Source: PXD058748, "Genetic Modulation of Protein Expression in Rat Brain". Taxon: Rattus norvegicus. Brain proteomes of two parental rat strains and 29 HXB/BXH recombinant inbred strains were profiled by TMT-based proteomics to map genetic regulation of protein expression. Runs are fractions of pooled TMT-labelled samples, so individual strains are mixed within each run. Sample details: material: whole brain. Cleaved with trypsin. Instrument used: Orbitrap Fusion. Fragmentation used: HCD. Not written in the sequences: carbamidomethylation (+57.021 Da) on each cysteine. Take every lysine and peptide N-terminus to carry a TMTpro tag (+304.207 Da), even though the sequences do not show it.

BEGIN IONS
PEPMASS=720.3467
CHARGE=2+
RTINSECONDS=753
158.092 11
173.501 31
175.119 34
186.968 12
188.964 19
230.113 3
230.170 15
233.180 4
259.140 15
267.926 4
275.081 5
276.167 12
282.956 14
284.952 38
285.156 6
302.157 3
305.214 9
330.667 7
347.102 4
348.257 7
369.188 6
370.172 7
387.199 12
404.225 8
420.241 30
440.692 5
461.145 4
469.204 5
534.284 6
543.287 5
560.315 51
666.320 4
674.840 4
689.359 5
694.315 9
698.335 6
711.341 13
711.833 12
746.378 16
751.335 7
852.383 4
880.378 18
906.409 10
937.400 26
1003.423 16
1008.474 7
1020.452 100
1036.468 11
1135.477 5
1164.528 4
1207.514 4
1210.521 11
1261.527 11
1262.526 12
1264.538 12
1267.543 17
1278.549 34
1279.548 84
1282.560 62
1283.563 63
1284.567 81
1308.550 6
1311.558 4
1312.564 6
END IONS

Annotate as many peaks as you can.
[(158.092, "y1-NH3"), (175.119, "y1"), (230.113, "internal-QT"), (259.140, "y2-NH3"), (275.081, "internal-NC"), (276.167, "y2"), (285.156, "internal-GVQ"), (305.214, "intact tag"), (347.102, "internal-CGE"), (387.199, "y3-NH3"), (404.225, "y3"), (420.241, "b1"), (461.145, "internal-NCGE"), (534.284, "b2"), (543.287, "y5-NH3"), (560.315, "y5"), (666.320, "a3"), (689.359, "y6"), (694.315, "b3"), (711.341, "prec-H2O++"), (711.833, "prec-NH3++"), (746.378, "y7"), (751.335, "b4"), (852.383, "a5"), (880.378, "b5"), (906.409, "y8"), (937.400, "b6"), (1003.423, "y9-NH3"), (1008.474, "a7"), (1020.452, "y9"), (1036.468, "b7"), (1164.528, "b8")]

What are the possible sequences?
DNCGEGVQTR, probability 99%

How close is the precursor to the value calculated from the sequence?
m/z calculated: 720.3470. Resulting error: -0.5 ppm.

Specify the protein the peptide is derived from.
Thrombospondin type-1 domain-containing protein 7A (Thsd7a, F1MA97), residues 1105 to 1114.

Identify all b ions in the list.
b1, b2, b3, b4, b5, b6, b7 and b8.

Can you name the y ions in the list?
y1, y2, y3, y5, y6, y7, y8 and y9.